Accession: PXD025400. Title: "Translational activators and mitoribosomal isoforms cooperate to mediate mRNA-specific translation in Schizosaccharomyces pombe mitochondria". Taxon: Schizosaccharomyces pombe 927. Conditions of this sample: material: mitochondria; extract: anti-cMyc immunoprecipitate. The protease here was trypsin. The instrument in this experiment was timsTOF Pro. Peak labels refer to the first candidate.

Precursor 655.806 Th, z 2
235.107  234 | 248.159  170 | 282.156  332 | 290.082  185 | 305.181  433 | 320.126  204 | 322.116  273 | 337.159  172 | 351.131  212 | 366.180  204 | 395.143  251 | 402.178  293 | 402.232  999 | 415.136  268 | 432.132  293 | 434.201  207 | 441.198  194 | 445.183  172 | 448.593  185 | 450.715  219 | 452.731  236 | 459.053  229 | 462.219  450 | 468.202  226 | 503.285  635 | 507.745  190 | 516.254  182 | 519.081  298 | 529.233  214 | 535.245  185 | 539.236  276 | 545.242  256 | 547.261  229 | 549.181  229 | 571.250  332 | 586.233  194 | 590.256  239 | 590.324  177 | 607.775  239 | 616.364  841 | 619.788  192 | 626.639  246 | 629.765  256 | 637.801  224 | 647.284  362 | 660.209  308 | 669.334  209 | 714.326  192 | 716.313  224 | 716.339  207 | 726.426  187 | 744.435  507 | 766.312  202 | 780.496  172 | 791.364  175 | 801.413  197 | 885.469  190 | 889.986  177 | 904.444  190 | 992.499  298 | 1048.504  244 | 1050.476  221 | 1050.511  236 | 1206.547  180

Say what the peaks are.
| m/z | ion |
|---|---|
| 305.181 | y3+ +SAK |
| 402.232 | y4+ +P |
| 503.285 | y5+ +T |
| 616.364 | y6+ +I |
| 744.435 | y7+ +Q |
| 904.444 | y8+ +C[+57.0215] |
| 452.731 | y8++ |
| 1048.504 | y10+ +GS |
| 320.126 | b3+ +DFG |
| 726.426 | y7-H2O+ |
| 516.254 | y10-NH3++ |
| 549.181 | b5-H2O+ |
| 235.107 | a2+ |
| 647.284 | parent-NH3++ |
| 402.178 | int C[+57.0215]QI |

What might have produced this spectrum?
- DFGSC[+57.0215]QITPSAK	confident, 99%

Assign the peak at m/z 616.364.
You are looking at y6+ at m/z 616.364, which corresponds to the last 6 residues (ITPSAK), charge 1+.

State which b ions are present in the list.
b3.